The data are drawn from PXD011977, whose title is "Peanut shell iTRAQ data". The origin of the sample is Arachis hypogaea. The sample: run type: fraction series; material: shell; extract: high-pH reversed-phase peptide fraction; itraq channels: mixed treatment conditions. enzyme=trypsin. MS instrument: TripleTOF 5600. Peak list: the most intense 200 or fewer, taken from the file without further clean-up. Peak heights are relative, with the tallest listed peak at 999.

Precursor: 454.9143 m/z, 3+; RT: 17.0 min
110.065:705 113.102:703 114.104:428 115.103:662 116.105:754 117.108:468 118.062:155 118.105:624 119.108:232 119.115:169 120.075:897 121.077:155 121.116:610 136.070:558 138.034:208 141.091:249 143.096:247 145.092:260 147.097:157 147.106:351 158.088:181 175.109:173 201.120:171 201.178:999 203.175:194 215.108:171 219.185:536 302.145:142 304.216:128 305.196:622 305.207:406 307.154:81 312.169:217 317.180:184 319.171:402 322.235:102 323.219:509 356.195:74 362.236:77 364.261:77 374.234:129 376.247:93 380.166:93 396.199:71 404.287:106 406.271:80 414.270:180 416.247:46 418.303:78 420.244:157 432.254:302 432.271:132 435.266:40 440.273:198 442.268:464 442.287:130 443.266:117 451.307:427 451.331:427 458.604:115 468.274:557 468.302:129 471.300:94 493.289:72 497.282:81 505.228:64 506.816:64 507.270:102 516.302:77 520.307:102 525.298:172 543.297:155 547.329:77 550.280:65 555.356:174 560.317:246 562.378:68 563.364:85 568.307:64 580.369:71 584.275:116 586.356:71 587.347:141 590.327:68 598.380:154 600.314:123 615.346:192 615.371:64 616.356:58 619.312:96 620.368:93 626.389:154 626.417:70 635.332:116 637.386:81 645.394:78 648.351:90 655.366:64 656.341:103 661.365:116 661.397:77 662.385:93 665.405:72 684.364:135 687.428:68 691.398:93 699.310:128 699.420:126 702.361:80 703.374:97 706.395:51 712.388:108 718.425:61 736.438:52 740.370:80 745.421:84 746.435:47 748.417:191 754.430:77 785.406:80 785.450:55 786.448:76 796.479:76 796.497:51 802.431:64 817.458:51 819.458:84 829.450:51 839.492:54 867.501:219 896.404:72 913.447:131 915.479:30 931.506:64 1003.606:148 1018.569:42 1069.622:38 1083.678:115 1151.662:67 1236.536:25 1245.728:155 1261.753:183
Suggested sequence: [+304.2054]-YFSTQISGR
How sure: high
Formula: C54[13C]7H95N16[15N]O18; Calculated monoisotopic mass: 1361.7246 Da; Share of listed intensity explained: 29%; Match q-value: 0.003
Peak labels: 319.17 -> y3, 432.25 -> y4, 560.32 -> y5, 661.37 -> y6, 468.27 -> b1, 615.35 -> b2, 302.15 -> y3-NH3, 543.30 -> y5-NH3, 684.36 -> b3-H2O, 785.41 -> b4-H2O, 440.27 -> a1, 587.35 -> a2, 113.10 -> reporter, 114.10 -> reporter, 115.10 -> reporter, 116.11 -> reporter, 117.11 -> reporter, 118.11 -> reporter, 119.11 -> reporter, 119.12 -> reporter, 121.12 -> reporter